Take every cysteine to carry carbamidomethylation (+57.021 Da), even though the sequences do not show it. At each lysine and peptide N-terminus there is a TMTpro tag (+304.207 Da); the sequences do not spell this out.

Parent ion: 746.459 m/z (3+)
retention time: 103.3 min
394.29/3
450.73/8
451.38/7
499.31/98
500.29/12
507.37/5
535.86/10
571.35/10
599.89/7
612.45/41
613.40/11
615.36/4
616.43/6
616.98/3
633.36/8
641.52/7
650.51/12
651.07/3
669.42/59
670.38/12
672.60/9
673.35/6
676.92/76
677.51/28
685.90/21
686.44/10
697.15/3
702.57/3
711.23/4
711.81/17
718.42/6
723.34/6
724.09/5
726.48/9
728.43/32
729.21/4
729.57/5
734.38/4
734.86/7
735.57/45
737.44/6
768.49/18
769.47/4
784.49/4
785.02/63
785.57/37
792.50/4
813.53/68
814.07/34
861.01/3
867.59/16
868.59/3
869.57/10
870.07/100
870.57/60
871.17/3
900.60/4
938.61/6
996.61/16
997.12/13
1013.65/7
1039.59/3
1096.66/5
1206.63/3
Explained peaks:
* 499.31 = y5
* 612.45 = y6 +L
* 669.42 = y7 +G
* 768.49 = y8 +V
* 867.59 = y9 +V
* 938.61 = y10 +A
* 1039.59 = y11 +T
* 1096.66 = y12 +G
* 900.60 = b7
* 1013.65 = b8 +L
* 535.86 = b9 2+ +G
* 599.89 = b11 2+ +AG
* 650.51 = b12 2+ +T
* 685.90 = b13 2+ +A
* 735.57 = b14 2+ +V
* 785.02 = b15 2+ +V
* 813.53 = b16 2+ +G
* 870.07 = b17 2+ +L
* 996.61 = b20 2+ +PGV
* 641.52 = b12-H2O 2+
* 676.92 = b13-H2O 2+
* 861.01 = b17-H2O 2+
* 571.35 = b10 2+ or b3-NH3
* 500.29 = y5 iso1
* 613.40 = y6 iso1
* 670.38 = y7 iso1
* 868.59 = y9 iso1
Hits: {"AVLGAAILGAGTAVVGLPGVAR": "fairly high, 90%"}
Chemical formula: C95[13C]7H178N26[15N]2O27
Theoretical neutral mass: 2236.3592 Da
Explained intensity: 66%
Bonds covered: 12 of 21
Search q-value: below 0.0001
Protein match: glycerophosphodiester phosphodiesterase (KY5_1352c, A0A291Q3N0)
Location: 19-40
Organism: Streptomyces formicae
Neutral mass: 2236.355 Da
Order not fixed by the main ion series: A1-I7, P18-V20, A21-R22

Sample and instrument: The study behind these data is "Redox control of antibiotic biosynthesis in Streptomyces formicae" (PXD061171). The sample is from Streptomyces formicae. Sample details: material: whole-cell biomass; medium: SFM agar; time: 5 days growth. The digestion used trypsin. Acquisition details: instrument Orbitrap Eclipse, fragmentation CID. MS2 resolution: low (0.5 m/z tolerance).